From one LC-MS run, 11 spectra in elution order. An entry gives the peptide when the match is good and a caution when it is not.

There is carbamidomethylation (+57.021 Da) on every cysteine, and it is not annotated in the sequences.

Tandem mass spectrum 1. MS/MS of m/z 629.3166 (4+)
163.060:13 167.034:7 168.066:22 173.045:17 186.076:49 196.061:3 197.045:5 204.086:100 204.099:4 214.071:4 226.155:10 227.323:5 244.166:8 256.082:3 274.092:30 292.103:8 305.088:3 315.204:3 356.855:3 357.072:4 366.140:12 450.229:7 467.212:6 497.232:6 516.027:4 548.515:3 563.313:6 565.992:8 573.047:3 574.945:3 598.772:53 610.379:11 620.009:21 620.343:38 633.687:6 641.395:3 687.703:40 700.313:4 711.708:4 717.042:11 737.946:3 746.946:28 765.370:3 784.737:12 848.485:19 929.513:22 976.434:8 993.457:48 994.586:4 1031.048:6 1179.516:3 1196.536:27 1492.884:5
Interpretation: unidentified

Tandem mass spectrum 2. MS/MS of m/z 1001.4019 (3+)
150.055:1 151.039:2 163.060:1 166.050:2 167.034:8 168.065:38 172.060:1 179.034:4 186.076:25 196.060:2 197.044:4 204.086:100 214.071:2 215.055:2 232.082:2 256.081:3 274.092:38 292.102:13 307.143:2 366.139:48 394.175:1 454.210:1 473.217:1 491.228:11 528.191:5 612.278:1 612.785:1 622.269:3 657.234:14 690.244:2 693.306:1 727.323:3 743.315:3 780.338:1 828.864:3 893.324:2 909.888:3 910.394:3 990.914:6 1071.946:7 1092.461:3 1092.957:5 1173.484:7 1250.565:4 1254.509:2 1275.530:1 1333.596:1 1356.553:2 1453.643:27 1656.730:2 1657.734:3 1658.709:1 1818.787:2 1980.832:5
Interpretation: LGN(HexNAc4Hex4NeuAc1)WSAMPSCK
Estimated probability: 0.90
Calculated monoisotopic mass: 3001.1826 Da
Mass error: +0.4 ppm
Matched peaks:
150.055 1 unassigned
151.039 2 unassigned
163.060 1 unassigned
166.050 2 unassigned
167.034 8 unassigned
168.065 38 HexNAc-2H2O
172.060 1 unassigned
179.034 4 unassigned
186.076 25 HexNAc-H2O
196.060 2 unassigned
197.044 4 unassigned
204.086 100 HexNAc
214.071 2 unassigned
215.055 2 unassigned
232.082 2 unassigned
256.081 3 unassigned
274.092 38 NeuAc-H2O
292.102 13 NeuAc
307.143 2 y2
366.139 48 HexHexNAc
394.175 1 y3
454.210 1 b4-NH3
473.217 1 y4-H2O
491.228 11 y4
528.191 5 Hex2HexNAc
612.278 1 b6-NH3
612.785 1 unassigned
622.269 3 y5
657.234 14 HexHexNAcNeuAc
690.244 2 unassigned
693.306 1 y6
727.323 3 Y1^2
743.315 3 b7-NH3
780.338 1 y7
828.864 3 Y2^2
893.324 2 unassigned
909.888 3 Y3^2
910.394 3 Y3^2 M+1
990.914 6 Y4^2
1071.946 7 Y5^2
1092.461 3 unassigned
1092.957 5 unassigned
1173.484 7 unassigned
1250.565 4 Y0
1254.509 2 unassigned
1275.530 1 unassigned
1333.596 1 unassigned
1356.553 2 unassigned
1453.643 27 Y1
1656.730 2 Y2
1657.734 3 Y2 M+1
1658.709 1 unassigned
1818.787 2 Y3
1980.832 5 Y4

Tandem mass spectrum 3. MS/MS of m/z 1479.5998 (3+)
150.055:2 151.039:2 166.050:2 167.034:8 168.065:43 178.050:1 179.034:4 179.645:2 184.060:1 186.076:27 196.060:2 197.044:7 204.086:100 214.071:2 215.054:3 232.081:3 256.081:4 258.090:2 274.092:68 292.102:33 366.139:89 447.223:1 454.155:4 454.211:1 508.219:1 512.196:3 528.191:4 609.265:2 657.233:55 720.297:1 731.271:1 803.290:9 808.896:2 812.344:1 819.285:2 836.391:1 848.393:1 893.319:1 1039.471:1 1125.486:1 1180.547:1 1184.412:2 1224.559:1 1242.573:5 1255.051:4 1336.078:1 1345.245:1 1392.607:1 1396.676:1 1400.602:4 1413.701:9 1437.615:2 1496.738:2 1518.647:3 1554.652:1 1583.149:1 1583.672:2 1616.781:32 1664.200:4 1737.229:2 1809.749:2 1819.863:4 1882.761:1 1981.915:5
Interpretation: ITYSIVQTNCSK, glycosylated (about 3023 Da of glycan, composition uncertain)
Estimated probability: 0.90
Matched peaks:
150.055 2 unassigned
151.039 2 unassigned
166.050 2 unassigned
167.034 8 unassigned
168.065 43 HexNAc-2H2O
178.050 1 unassigned
179.034 4 unassigned
179.645 2 unassigned
184.060 1 unassigned
186.076 27 HexNAc-H2O
196.060 2 unassigned
197.044 7 unassigned
204.086 100 HexNAc
214.071 2 unassigned
215.054 3 unassigned
232.081 3 unassigned
256.081 4 unassigned
258.090 2 unassigned
274.092 68 NeuAc-H2O
292.102 33 NeuAc
366.139 89 HexHexNAc
447.223 1 b4-H2O
454.155 4 unassigned
454.211 1 unassigned
508.219 1 y4
512.196 3 unassigned
528.191 4 Hex2HexNAc
609.265 2 y5
657.233 55 HexHexNAcNeuAc
720.297 1 y6-NH3
731.271 1 unassigned
803.290 9 unassigned
808.896 2 Y1^2
812.344 1 unassigned
819.285 2 unassigned
836.391 1 y7
848.393 1 unassigned
893.319 1 unassigned
1039.471 1 unassigned
1125.486 1 unassigned
1180.547 1 b10
1184.412 2 unassigned
1224.559 1 unassigned
1242.573 5 unassigned
1255.051 4 unassigned
1336.078 1 unassigned
1345.245 1 unassigned
1392.607 1 unassigned
1396.676 1 unassigned
1400.602 4 unassigned
1413.701 9 Y0
1437.615 2 unassigned
1496.738 2 unassigned
1518.647 3 unassigned
1554.652 1 unassigned
1583.149 1 unassigned
1583.672 2 unassigned
1616.781 32 Y1
1664.200 4 unassigned
1737.229 2 unassigned
1809.749 2 unassigned
1819.863 4 Y2
1882.761 1 unassigned
1981.915 5 Y3

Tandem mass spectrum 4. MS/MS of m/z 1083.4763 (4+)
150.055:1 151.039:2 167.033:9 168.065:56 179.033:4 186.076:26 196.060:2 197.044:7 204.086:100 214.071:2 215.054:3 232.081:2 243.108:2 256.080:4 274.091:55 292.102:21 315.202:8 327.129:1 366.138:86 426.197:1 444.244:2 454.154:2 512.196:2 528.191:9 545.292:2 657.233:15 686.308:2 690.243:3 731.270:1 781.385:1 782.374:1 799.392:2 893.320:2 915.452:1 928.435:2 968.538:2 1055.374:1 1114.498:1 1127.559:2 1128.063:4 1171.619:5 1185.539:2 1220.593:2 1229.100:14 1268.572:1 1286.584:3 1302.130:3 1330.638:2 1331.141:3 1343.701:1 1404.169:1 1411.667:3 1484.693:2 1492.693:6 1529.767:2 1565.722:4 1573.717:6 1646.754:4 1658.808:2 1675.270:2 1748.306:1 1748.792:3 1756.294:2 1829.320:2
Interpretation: ADGTVNQIEGEATPVNLTEPAK plus an N-glycan near 2077 Da; its composition is open
Estimated probability: 0.90
Matched peaks:
150.055 1 unassigned
151.039 2 unassigned
167.033 9 unassigned
168.065 56 HexNAc-2H2O
179.033 4 unassigned
186.076 26 HexNAc-H2O
196.060 2 unassigned
197.044 7 unassigned
204.086 100 HexNAc
214.071 2 unassigned
215.054 3 unassigned
232.081 2 unassigned
243.108 2 NQ internal
256.080 4 unassigned
274.091 55 unassigned
292.102 21 unassigned
315.202 8 y3
327.129 1 b4-H2O
366.138 86 HexHexNAc
426.197 1 b5-H2O
444.244 2 y4
454.154 2 unassigned
512.196 2 HexHexNAcFuc
528.191 9 Hex2HexNAc
545.292 2 y5
657.233 15 unassigned
686.308 2 b7
690.243 3 unassigned
731.270 1 unassigned
781.385 1 b8-H2O
782.374 1 unassigned
799.392 2 b8
893.320 2 unassigned
915.452 1 unassigned
928.435 2 b9
968.538 2 y9
1055.374 1 unassigned
1114.498 1 b11
1127.559 2 Y0^2
1128.063 4 Y0^2 M+1
1171.619 5 unassigned
1185.539 2 b12
1220.593 2 unassigned
1229.100 14 Y1^2
1268.572 1 b13-H2O
1286.584 3 b13
1302.130 3 Y1+Fuc^2
1330.638 2 Y2^2
1331.141 3 Y2^2 M+1
1343.701 1 unassigned
1404.169 1 unassigned
1411.667 3 Y3^2
1484.693 2 unassigned
1492.693 6 Y4^2
1529.767 2 unassigned
1565.722 4 unassigned
1573.717 6 Y5^2
1646.754 4 unassigned
1658.808 2 unassigned
1675.270 2 unassigned
1748.306 1 unassigned
1748.792 3 unassigned
1756.294 2 unassigned
1829.320 2 unassigned

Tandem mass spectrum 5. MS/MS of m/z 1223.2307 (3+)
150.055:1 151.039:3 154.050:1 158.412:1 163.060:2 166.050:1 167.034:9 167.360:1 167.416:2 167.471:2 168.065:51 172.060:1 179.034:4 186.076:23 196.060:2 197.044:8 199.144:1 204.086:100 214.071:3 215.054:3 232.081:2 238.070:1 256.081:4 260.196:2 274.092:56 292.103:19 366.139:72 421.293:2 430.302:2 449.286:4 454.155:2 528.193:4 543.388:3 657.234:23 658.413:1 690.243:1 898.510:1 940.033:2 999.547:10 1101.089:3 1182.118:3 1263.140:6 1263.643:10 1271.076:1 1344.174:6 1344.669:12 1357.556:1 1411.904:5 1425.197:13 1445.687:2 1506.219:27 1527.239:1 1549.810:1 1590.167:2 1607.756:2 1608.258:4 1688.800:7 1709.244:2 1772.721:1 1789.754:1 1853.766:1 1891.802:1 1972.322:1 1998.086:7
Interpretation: VVLHPN(HexNAc3Hex6NeuAc1)YSQVDIGLIK
Estimated probability: 0.90
Calculated monoisotopic mass: 3666.6544 Da
Mass error: +4.3 ppm
Matched peaks:
150.055 1 unassigned
151.039 3 unassigned
154.050 1 unassigned
158.412 1 unassigned
163.060 2 unassigned
166.050 1 unassigned
167.034 9 unassigned
167.360 1 unassigned
167.416 2 unassigned
167.471 2 unassigned
168.065 51 HexNAc-2H2O
172.060 1 unassigned
179.034 4 unassigned
186.076 23 HexNAc-H2O
196.060 2 unassigned
197.044 8 unassigned
199.144 1 b2
204.086 100 HexNAc
214.071 3 unassigned
215.054 3 unassigned
232.081 2 unassigned
238.070 1 unassigned
256.081 4 unassigned
260.196 2 y2
274.092 56 NeuAc-H2O
292.103 19 NeuAc
366.139 72 HexHexNAc
421.293 2 a4
430.302 2 y4
449.286 4 b4
454.155 2 unassigned
528.193 4 Hex2HexNAc
543.388 3 y5
657.234 23 HexHexNAcNeuAc
658.413 1 y6
690.243 1 unassigned
898.510 1 unassigned
940.033 2 unassigned
999.547 10 Y1^2
1101.089 3 Y2^2
1182.118 3 Y3^2
1263.140 6 Y4^2
1263.643 10 Y4^2 M+1
1271.076 1 unassigned
1344.174 6 Y5^2
1344.669 12 Y5^2 M+1
1357.556 1 unassigned
1411.904 5 unassigned
1425.197 13 unassigned
1445.687 2 unassigned
1506.219 27 unassigned
1527.239 1 unassigned
1549.810 1 unassigned
1590.167 2 unassigned
1607.756 2 unassigned
1608.258 4 unassigned
1688.800 7 unassigned
1709.244 2 unassigned
1772.721 1 unassigned
1789.754 1 unassigned
1853.766 1 unassigned
1891.802 1 unassigned
1972.322 1 unassigned
1998.086 7 Y1

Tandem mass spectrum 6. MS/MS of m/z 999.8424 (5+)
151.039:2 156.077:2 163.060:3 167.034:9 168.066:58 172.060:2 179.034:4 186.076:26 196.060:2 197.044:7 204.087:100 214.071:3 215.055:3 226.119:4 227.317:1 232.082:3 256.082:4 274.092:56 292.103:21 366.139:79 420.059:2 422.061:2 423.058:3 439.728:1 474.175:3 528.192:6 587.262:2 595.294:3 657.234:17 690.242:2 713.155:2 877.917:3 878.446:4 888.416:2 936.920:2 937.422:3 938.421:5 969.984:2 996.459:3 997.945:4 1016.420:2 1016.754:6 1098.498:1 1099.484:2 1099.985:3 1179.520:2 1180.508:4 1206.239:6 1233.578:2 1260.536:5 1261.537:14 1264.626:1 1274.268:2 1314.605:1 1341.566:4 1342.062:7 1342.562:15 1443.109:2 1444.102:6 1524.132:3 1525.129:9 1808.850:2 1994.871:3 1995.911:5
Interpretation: unassigned

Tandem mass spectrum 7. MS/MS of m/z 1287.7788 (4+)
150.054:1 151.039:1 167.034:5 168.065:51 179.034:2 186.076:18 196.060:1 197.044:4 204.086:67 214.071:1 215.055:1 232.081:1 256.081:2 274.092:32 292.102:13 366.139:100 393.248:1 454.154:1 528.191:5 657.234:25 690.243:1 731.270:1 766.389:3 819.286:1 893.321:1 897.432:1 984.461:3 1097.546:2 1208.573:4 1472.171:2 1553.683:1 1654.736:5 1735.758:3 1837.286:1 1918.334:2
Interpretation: no reliable match

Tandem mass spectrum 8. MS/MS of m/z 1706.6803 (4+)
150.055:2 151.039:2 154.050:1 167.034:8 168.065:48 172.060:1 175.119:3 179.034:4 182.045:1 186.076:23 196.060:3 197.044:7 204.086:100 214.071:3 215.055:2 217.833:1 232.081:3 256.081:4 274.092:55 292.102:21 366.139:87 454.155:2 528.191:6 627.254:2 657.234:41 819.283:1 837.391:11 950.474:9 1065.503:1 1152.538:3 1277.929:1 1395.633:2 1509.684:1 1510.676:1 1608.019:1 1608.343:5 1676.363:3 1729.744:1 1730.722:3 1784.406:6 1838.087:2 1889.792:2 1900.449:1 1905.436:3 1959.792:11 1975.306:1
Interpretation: unidentified

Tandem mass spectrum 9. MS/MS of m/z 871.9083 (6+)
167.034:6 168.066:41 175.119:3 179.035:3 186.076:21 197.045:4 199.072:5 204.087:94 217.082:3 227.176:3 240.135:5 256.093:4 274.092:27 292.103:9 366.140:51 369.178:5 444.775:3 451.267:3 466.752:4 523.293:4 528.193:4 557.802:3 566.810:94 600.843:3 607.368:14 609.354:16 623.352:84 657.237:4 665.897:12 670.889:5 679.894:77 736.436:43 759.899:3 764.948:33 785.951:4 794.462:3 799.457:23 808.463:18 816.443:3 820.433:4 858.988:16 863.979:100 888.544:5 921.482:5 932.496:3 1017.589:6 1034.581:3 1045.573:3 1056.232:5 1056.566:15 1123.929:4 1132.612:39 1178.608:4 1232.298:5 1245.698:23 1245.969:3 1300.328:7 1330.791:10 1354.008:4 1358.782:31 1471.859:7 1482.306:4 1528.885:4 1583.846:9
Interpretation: LSLHRPALEDLLLGSEANLTCTLTGLR, glycosylated (about 2263 Da of glycan, composition uncertain)
Estimated probability: 0.90
Matched peaks:
167.034 6 unassigned
168.066 41 HexNAc-2H2O
175.119 3 y1
179.035 3 unassigned
186.076 21 HexNAc-H2O
197.045 4 unassigned
199.072 5 SE-H2O internal
204.087 94 HexNAc
217.082 3 SE internal
227.176 3 LL internal
240.135 5 unassigned
256.093 4 unassigned
274.092 27 NeuAc-H2O
292.103 9 NeuAc
366.140 51 HexHexNAc
369.178 5 unassigned
444.775 3 b8^2
451.267 3 b4
466.752 4 unassigned
523.293 4 unassigned
528.193 4 Hex2HexNAc
557.802 3 b10-H2O^2
566.810 94 b10^2
600.843 3 unassigned
607.368 14 b5
609.354 16 unassigned
623.352 84 b11^2
657.237 4 HexHexNAcNeuAc
665.897 12 unassigned
670.889 5 b12-H2O^2
679.894 77 b12^2
736.436 43 b13^2
759.899 3 unassigned
764.948 33 b14^2
785.951 4 unassigned
794.462 3 unassigned
799.457 23 b15-H2O^2
808.463 18 b15^2
816.443 3 unassigned
820.433 4 y7
858.988 16 unassigned
863.979 100 b16-H2O^2
888.544 5 b8
921.482 5 y8
932.496 3 unassigned
1017.589 6 b9
1034.581 3 unassigned
1045.573 3 unassigned
1056.232 5 Y1^3
1056.566 15 Y1^3 M+1
1123.929 4 Y2^3
1132.612 39 b10
1178.608 4 unassigned
1232.298 5 unassigned
1245.698 23 b11
1245.969 3 unassigned
1300.328 7 unassigned
1330.791 10 a12
1354.008 4 unassigned
1358.782 31 b12
1471.859 7 b13
1482.306 4 Y0^2
1528.885 4 b14
1583.846 9 Y1^2

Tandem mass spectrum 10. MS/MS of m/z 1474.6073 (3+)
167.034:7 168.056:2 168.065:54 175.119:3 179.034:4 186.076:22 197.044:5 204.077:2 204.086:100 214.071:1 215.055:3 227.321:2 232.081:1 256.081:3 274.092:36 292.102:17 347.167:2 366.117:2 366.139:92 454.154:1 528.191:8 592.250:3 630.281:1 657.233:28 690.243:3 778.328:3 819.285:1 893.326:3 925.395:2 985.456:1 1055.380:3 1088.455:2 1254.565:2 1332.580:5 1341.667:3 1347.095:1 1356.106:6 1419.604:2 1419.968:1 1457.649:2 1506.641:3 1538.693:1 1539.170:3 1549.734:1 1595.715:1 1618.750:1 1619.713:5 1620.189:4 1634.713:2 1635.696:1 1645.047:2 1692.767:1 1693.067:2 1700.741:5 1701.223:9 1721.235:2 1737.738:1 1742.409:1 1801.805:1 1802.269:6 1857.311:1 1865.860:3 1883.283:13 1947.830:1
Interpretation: QLEEFLN(HexNAc4Hex5NeuAc1)QSSPFYFWMNGDR
Estimated probability: 0.90
Calculated monoisotopic mass: 4420.7986 Da
Mass error: +0.3 ppm
Matched peaks:
167.034 7 unassigned
168.056 2 unassigned
168.065 54 HexNAc-2H2O
175.119 3 y1
179.034 4 unassigned
186.076 22 HexNAc-H2O
197.044 5 unassigned
204.077 2 unassigned
204.086 100 HexNAc
214.071 1 unassigned
215.055 3 unassigned
227.321 2 unassigned
232.081 1 unassigned
256.081 3 unassigned
274.092 36 NeuAc-H2O
292.102 17 NeuAc
347.167 2 y3
366.117 2 unassigned
366.139 92 HexHexNAc
454.154 1 unassigned
528.191 8 Hex2HexNAc
592.250 3 y5
630.281 1 b5-NH3
657.233 28 HexHexNAcNeuAc
690.243 3 unassigned
778.328 3 y6
819.285 1 unassigned
893.326 3 unassigned
925.395 2 y7
985.456 1 b8-NH3
1055.380 3 unassigned
1088.455 2 y8
1254.565 2 Y0^2
1332.580 5 y10
1341.667 3 unassigned
1347.095 1 unassigned
1356.106 6 Y1^2
1419.604 2 y11
1419.968 1 unassigned
1457.649 2 Y2^2
1506.641 3 y12
1538.693 1 unassigned
1539.170 3 unassigned
1549.734 1 unassigned
1595.715 1 unassigned
1618.750 1 unassigned
1619.713 5 Y4^2
1620.189 4 unassigned
1634.713 2 y13
1635.696 1 unassigned
1645.047 2 unassigned
1692.767 1 unassigned
1693.067 2 unassigned
1700.741 5 unassigned
1701.223 9 unassigned
1721.235 2 unassigned
1737.738 1 unassigned
1742.409 1 unassigned
1801.805 1 unassigned
1802.269 6 unassigned
1857.311 1 unassigned
1865.860 3 unassigned
1883.283 13 unassigned
1947.830 1 unassigned

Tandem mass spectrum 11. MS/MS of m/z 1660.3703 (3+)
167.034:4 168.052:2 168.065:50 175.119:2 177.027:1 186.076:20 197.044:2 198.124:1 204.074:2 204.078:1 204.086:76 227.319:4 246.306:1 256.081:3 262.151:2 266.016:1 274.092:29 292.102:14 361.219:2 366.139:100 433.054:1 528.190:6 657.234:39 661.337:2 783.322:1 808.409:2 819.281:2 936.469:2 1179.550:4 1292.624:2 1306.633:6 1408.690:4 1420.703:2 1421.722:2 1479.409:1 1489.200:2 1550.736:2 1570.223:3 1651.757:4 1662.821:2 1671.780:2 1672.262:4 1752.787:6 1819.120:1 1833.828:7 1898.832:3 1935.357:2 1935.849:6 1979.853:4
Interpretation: MLN(HexNAc5Hex6NeuAc2)TSSLLEQLNEQFNWVSR
Estimated probability: 0.90
Calculated monoisotopic mass: 4978.0841 Da
Mass error: +1.0 ppm
Matched peaks:
167.034 4 unassigned
168.052 2 unassigned
168.065 50 HexNAc-2H2O
175.119 2 y1
177.027 1 unassigned
186.076 20 HexNAc-H2O
197.044 2 unassigned
198.124 1 unassigned
204.074 2 unassigned
204.078 1 unassigned
204.086 76 HexNAc
227.319 4 unassigned
246.306 1 unassigned
256.081 3 unassigned
262.151 2 y2
266.016 1 unassigned
274.092 29 NeuAc-H2O
292.102 14 NeuAc
361.219 2 y3
366.139 100 HexHexNAc
433.054 1 unassigned
528.190 6 Hex2HexNAc
657.234 39 HexHexNAcNeuAc
661.337 2 y5
783.322 1 unassigned
808.409 2 y6
819.281 2 unassigned
936.469 2 y7
1179.550 4 y9
1292.624 2 y10
1306.633 6 Y1^2
1408.690 4 unassigned
1420.703 2 y11
1421.722 2 unassigned
1479.409 1 unassigned
1489.200 2 Y3^2
1550.736 2 unassigned
1570.223 3 Y4^2
1651.757 4 unassigned
1662.821 2 y13
1671.780 2 unassigned
1672.262 4 unassigned
1752.787 6 unassigned
1819.120 1 unassigned
1833.828 7 unassigned
1898.832 3 unassigned
1935.357 2 unassigned
1935.849 6 unassigned
1979.853 4 unassigned

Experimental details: Conditions of this sample: material: plasma. Protein cleavage by trypsin. Spectra were acquired by HCD fragmentation.